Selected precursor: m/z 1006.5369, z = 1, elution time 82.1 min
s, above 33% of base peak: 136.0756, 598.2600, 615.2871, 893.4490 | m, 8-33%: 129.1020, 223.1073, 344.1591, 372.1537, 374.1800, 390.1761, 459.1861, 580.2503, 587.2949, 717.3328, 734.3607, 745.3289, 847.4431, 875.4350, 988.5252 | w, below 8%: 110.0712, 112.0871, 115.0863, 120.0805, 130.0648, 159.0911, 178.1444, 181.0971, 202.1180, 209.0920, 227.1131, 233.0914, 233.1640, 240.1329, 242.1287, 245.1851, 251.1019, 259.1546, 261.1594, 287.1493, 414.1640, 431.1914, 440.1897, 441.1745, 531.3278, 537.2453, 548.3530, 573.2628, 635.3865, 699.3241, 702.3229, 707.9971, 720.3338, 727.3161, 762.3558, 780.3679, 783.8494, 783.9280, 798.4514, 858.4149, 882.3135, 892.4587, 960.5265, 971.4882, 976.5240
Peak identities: 245.1851 (y2 +LL), 548.3530 (y4 +RF), 635.3865 (y5 +S), 798.4514 (y6 +Y), 209.0920 (b2 +[Gln->pyro-Glu]-QP), 372.1537 (b3 +Y), 459.1861 (b4 +S), 615.2871 (b5 +R), 762.3558 (b6 +F), 875.4350 (b7 +L), 531.3278 (y4-NH3), 441.1745 (b4-H2O), 598.2600 (b5-NH3), 745.3289 (b6-NH3), 858.4149 (b7-NH3), 181.0971 (a2), 344.1591 (a3), 431.1914 (a4), 587.2949 (a5), 734.3607 (a6), 847.4431 (a7), 988.5252 (p-H2O), 223.1073 (internal YS-CO), 233.0914 (internal YS-H2O), 233.1640 (internal FL-CO), 251.1019 (internal YS), 261.1594 (internal FL), 112.0871 (immonium R-NH3), 120.0805 (immonium F), 136.0756 (immonium Y)
Candidate peptides:
1. [Gln->pyro-Glu]-QPYSRFLL, probability 99%
Monoisotopic mass: 1005.5284 Da
Matched intensity: 57%
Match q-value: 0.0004
Source protein: Unconventional myosin-Ig (MYO1G, B0I1T2)
Organism: Homo sapiens

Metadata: The specimen is from Homo sapiens. Recorded for this sample: strain: C8166; material: T cell line cells; treatment: uninfected; extract: HLA class I-bound peptides (W6/32 immunoprecipitation). Which protease was used? None; the peptides were measured undigested. Instrument for these spectra: Orbitrap Fusion Lumos.